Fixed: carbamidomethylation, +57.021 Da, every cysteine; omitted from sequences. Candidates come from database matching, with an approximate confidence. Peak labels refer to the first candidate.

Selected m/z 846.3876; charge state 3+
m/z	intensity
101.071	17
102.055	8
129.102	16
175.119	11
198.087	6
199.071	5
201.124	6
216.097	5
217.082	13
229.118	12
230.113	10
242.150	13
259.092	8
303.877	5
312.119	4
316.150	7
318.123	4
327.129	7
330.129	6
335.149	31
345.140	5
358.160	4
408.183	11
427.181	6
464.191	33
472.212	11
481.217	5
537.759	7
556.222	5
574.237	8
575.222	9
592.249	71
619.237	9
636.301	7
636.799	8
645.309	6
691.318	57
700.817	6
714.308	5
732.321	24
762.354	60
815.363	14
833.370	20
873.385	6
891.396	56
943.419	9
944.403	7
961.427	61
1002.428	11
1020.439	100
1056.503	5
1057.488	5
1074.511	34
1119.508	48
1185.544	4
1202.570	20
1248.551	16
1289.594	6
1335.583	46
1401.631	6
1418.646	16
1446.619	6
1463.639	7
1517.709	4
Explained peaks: y1 175.119, y2 335.149, y3 464.191, y4 592.249, y5 691.318, y6 762.354, y7 891.396, y8 1020.439, y9 1119.508, y10 1248.551, y11 1335.583, y12 1463.639, b5 619.237, b6 732.321, b7 833.370, b8 961.427, b8^2+ 481.217, b9 1074.511, b9^2+ 537.759, b10 1202.570, b11 1289.594, b11^2+ 645.309, b12 1418.646, b13 1517.709, y2-NH3 318.123, y4-H2O 574.237, y4-NH3 575.222, y7-H2O 873.385, y8-H2O 1002.428, y12-NH3 1446.619, b6-H2O 714.308, b7-H2O 815.363, b7-H2O^2+ 408.183, b8-H2O 943.419, b8-NH3 944.403, b8-H2O^2+ 472.212, b9-H2O 1056.503, b9-NH3 1057.488, b10-NH3 1185.544, b11-H2O^2+ 636.301, b12-H2O^2+ 700.817, QS-H2O internal 198.087, SE-H2O internal 199.071, DL-CO internal 201.124, QS internal 216.097, SE internal 217.082, DL internal 229.118, TQ internal 230.113, QL internal 242.150, EE internal 259.092, EEA-H2O internal 312.119, SEV internal 316.150, QSE-H2O internal 327.129, EEA internal 330.129, QSE internal 345.140, EVE internal 358.160, Q immonium 101.071, E immonium 102.055, b11-H2O^2+ isotope 636.799
Rank 1: KMES[Formyl]DLTQLQSEVEEAVQECR
Estimated probability: 80%
Alternatives: none
Precursor neutral mass: 2536.141 Da

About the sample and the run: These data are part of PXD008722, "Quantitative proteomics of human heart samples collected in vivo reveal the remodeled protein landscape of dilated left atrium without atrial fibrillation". The sample is from Homo sapiens. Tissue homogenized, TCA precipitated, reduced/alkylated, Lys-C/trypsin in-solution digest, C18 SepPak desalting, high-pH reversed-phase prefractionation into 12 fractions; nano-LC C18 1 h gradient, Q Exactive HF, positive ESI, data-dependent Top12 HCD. Recorded for this sample: material: right atrium biopsy; clinical group: mitral valve regurgitation; fraction: 1. The proteins underwent trypsin digestion. Precursor fragmentation: HCD.